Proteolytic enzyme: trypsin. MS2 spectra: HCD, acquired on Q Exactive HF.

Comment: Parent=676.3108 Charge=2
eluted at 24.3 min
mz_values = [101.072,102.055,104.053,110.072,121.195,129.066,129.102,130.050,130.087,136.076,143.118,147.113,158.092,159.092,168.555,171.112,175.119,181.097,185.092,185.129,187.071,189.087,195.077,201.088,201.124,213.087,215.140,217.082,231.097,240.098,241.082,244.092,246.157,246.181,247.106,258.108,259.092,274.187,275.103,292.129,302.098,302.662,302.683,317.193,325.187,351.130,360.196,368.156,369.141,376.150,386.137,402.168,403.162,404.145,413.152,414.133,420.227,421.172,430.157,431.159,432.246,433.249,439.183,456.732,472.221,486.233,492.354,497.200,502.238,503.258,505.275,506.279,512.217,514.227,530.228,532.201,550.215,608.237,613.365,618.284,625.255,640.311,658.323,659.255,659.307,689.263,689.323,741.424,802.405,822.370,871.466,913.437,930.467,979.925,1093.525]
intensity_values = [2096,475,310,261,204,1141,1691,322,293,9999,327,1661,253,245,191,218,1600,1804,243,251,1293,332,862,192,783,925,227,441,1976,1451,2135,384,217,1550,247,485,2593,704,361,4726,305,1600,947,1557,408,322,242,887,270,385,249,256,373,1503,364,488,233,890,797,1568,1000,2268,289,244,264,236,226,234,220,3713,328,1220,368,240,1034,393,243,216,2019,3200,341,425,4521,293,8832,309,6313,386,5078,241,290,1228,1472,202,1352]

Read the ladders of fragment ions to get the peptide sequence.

The precursor ion at m/z 676.3108 carries charge 2+, so its neutral mass is 1350.607 Da.

We read the y series from the C-terminus, starting from water plus a proton (19.018):
y1 175.119: +156.101 = R
y2 246.157: +71.038 = A
y3 317.193: +71.036 = A
y? 503.258: +186.065 = a gap consistent with W, or A + D, or E + G
y? 618.284: +115.026 = D
y? 689.323: +71.039 = A
y? 802.405: +113.082 = L/I
y? 930.467: +128.062 = Q
y? 1093.525: +163.058 = Y
MH+ minus the last y ion: 258.09 = possibly E + E

Take a proton (1.007) as the start and read the b series from the N-terminus:
b2 259.092: +258.085 = possibly E + E
b4 550.215: +291.123 = a gap consistent with Q + Y

These steps get as far as [258.085 Da]YQLAD[186.065 Da]AAR, leaving the gaps open. L stands for leucine or isoleucine, which have the same mass.

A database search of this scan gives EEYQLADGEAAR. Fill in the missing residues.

258.085 Da is EE, whose residues add up to 258.085.
186.065 Da is GE, whose residues add up to 186.064.
Its calculated mass is 1350.605 Da, and the precursor gives 1350.607.

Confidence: 99%
Annotation:
  101.07 immonium Q
  102.06 a1
  136.08 immonium Y
  158.09 y1-NH3
  175.12 y1
  185.13 int. LA
  187.07 int. AD
  201.09 int. EA
  231.10 a2
  240.10 int. GEA-H2O
  241.08 b2-H2O
  244.09 int. ADG
  246.16 y2
  258.11 int. GEA
  259.09 b2
  292.13 int. YQ
  302.10 int. DGE
  317.19 y3
  403.16 int. EYQ-H2O
  404.15 b3-H2O
  421.17 int. EYQ
  456.73 y9-H2O^2
  486.23 y5-NH3
  503.26 y5
  532.20 b4-H2O
  550.22 b4
  618.28 y6
  689.32 y7
  802.41 y8
  913.44 y9-NH3
  930.47 y9
  1093.53 y10